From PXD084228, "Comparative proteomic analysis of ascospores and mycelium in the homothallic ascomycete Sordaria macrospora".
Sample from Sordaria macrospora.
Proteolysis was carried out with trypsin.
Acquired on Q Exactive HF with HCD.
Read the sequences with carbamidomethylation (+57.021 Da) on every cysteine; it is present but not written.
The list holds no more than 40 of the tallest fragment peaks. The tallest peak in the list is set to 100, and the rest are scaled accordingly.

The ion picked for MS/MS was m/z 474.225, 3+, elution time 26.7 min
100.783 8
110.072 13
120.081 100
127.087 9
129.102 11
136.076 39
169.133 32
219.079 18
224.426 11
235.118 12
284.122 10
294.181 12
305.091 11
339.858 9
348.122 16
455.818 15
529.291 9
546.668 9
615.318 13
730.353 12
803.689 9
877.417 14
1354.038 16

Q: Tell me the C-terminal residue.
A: K = lysine.

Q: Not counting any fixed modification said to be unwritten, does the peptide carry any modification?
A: The answer is yes: oxidation on M1.

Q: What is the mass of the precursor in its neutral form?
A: In daltons, 1419.653, from (m/z − 1.00728) × 3.

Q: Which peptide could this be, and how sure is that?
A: M[+15.9949]AEPVFDSPHFK - 0.99

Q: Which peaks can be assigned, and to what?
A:
mz,ion
110.072,imm H
120.081,imm F
129.102,y1-18
219.079,b2
235.118,PH internal
284.122,b3-64
294.181,y2
348.122,b3
615.318,y5
730.353,y6
877.417,y7

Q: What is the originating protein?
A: RNA helicase (SMACR_04342, A0A8S9A3V3), residues 1934 to 1945.